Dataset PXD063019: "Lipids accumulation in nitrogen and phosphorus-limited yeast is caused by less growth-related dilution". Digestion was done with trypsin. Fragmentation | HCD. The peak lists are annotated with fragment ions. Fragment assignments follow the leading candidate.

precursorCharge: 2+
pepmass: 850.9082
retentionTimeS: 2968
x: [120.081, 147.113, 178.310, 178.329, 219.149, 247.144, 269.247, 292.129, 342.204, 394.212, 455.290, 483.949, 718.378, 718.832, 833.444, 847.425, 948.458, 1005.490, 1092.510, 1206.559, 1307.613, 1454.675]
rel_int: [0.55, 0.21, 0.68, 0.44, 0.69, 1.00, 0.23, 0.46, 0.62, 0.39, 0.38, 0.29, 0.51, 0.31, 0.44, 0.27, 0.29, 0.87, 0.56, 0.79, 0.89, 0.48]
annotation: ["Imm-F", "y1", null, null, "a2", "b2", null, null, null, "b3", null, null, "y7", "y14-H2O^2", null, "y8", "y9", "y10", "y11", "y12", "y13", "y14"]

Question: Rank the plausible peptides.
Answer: VFFTNSGTESNEGALK, 99%

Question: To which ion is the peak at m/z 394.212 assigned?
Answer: The ion at m/z 394.212 is b3, corresponding to the first 3 residues (VFF), charge 1+.

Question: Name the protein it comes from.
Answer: acetylornithine transaminase (Rt10032_c09g3900, A0A511KHN2, Rhodotorula toruloides), residues 175 to 190 (not unique: other genes encoding it, 3).